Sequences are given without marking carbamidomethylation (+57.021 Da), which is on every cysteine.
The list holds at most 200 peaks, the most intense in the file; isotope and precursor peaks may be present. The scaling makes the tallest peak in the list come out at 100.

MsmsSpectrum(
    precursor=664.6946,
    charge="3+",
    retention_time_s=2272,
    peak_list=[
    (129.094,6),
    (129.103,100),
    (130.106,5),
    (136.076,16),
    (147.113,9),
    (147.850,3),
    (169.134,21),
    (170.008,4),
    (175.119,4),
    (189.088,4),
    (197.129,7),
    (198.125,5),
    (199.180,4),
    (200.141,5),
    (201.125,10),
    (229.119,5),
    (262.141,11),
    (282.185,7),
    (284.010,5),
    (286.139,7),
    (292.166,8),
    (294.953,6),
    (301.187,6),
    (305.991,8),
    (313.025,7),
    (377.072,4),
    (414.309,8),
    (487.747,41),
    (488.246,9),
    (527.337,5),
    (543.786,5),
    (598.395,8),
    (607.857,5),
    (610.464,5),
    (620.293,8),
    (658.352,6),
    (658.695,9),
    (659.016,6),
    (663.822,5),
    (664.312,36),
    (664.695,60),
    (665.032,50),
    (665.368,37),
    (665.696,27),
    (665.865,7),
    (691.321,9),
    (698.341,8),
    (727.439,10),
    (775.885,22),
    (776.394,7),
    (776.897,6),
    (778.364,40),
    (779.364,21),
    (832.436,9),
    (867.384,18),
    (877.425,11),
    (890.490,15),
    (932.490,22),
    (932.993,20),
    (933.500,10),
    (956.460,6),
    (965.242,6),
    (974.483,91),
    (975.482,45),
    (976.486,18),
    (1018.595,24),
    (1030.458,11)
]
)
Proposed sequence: KSLIGVEYKPVSATGAEDK
Est. probability: 0.99
Modifications: none
Theoretical neutral mass: 1991.0575 Da
Precursor error: +2.2 ppm
Explained intensity: 79%
Fragment ions: y1-H2O 129.103; y1-H2O M+1 130.106; imm Y 136.076; y1 147.113; PV-CO internal 169.134; PV internal 197.129; b2-H2O 198.125; SL internal 201.125; VE internal 229.119; y2 262.141; GVE internal 286.139; YK internal 292.166; y10++ 487.747; y10++ M+1 488.246; b6 598.395; b11++ 607.857; y6 620.293; parent-H2O+++ 658.695; parent-NH3+++ 659.016; parent+++ 664.695; parent+++ M+1 665.032; parent+++ M+2 665.368; y7 691.321; b7 727.439; y15++ 775.885; y15++ M+1 776.394; y15++ M+2 776.897; y8 778.364; y8 M+1 779.364; y16++ 832.436; y9 877.425; b8 890.490; y18++ 932.490; y18++ M+1 932.993; y18++ M+2 933.500; y10-H2O 956.460; y10 974.483; y10 M+1 975.482; y10 M+2 976.486; b9 1018.595

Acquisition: Biological source: Homo sapiens. Method used for fragmentation: HCD.